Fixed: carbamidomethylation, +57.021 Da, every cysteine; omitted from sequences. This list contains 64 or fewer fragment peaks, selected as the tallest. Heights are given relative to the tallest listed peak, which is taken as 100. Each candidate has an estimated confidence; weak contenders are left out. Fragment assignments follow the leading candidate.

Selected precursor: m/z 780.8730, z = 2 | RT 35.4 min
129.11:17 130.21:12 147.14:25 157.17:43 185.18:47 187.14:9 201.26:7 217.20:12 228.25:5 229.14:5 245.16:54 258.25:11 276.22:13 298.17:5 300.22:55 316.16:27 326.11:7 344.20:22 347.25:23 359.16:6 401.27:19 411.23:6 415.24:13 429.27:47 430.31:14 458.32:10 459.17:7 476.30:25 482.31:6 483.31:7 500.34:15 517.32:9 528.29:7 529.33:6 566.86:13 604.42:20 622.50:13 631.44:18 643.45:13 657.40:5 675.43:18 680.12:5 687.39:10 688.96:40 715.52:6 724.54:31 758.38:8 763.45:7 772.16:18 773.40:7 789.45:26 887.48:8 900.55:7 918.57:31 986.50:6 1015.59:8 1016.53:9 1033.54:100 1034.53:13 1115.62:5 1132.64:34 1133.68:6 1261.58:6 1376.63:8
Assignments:
ion	m/z
y9	1033.54
b3	300.22
b2	185.18
b4	429.27
a2	157.17
y12^2	688.96
y10	1132.64
y13^2	724.54
y8	918.57
y7	789.45
y1	147.14
y4	476.30
y3	347.25
y5	604.42
a4	401.27
y11^2	631.44
parent-H2O^2	772.16
y6	675.43
y1-H2O	129.11
a5	500.34
b4 iso1	430.31
y9 iso1	1034.53
y10^2	566.86
y11-H2O^2	622.50
b6 or b12^2	643.45
y2	276.22
y2-H2O	258.25
y4-H2O	458.32
y9-NH3	1016.53
y9^2	517.32
y12	1376.63
y9-H2O	1015.59
b5	528.29
y8-H2O	900.55
y11	1261.58
b4-H2O	411.23
y13-H2O^2	715.52
y10 iso1	1133.68
y6-H2O	657.40
y10-NH3	1115.62
Candidates, best first:
1) LADEVDENAKEAEK - 99%
PTMs: none | Elemental formula: C64H105N17O28 | Mass error: -0.0 ppm | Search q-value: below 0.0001 | Measured neutral mass: 1559.731 Da | Residues whose order the peaks leave open: none

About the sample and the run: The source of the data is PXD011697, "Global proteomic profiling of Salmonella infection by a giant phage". The sample is from Salmonella phage SPN3US. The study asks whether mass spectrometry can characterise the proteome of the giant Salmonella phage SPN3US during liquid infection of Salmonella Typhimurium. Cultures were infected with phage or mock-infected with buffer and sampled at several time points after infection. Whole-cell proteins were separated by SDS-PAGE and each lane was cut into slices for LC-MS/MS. The sample: material: cells; medium: M9CA medium with glucose. Digest: trypsin. Instrument: Orbitrap Fusion Lumos. The fragment scans are low resolution (about ±0.5 m/z).